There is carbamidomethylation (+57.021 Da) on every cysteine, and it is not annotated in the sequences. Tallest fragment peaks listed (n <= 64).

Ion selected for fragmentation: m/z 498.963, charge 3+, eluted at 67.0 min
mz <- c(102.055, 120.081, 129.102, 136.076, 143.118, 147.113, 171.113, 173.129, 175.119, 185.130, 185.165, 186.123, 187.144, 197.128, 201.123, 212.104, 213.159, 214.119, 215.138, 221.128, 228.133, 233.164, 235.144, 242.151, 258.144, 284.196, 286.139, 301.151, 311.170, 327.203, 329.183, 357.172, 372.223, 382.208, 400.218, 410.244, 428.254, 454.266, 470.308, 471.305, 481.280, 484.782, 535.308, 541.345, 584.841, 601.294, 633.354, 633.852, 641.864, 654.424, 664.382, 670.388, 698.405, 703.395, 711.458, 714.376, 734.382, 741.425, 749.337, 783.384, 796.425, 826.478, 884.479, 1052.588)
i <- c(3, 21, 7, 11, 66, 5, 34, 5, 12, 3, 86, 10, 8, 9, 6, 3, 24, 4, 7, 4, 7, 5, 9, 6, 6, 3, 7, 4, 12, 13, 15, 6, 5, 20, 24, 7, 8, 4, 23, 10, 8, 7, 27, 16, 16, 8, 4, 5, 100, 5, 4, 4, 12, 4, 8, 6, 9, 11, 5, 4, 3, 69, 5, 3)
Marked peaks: 175.119: y(1); 741.425: y(7); 484.782: y(9)^2; 535.308: y(10)^2; 584.841: y(11)^2; 641.864: y(12)^2; 698.405: y(13)^2; 213.159: b(2); 327.203: b(3); 1052.588: y(10)-NH3; 633.354: y(12)-NH3^2; 185.165: a(2); 242.151: LAG internal; 284.196: VLA internal; 102.055: immonium E; 633.852: y(12)-NH3^2 M+1
Best candidate: VINVTARPEVLAGR
Certainty: very high
Molecular formula: C65H115N21O19 | Calculated monoisotopic mass: 1493.8678 Da | Share of listed intensity explained: 39% | Cleavages seen: 7 of 13 | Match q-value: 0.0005 | Measured neutral mass: 1493.867 Da | Stretches of unproven order: A6-R7, P8-G13

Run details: Cleavage enzyme: trypsin. Note that the data were acquired on Orbitrap Exploris 480 with HCD fragmentation.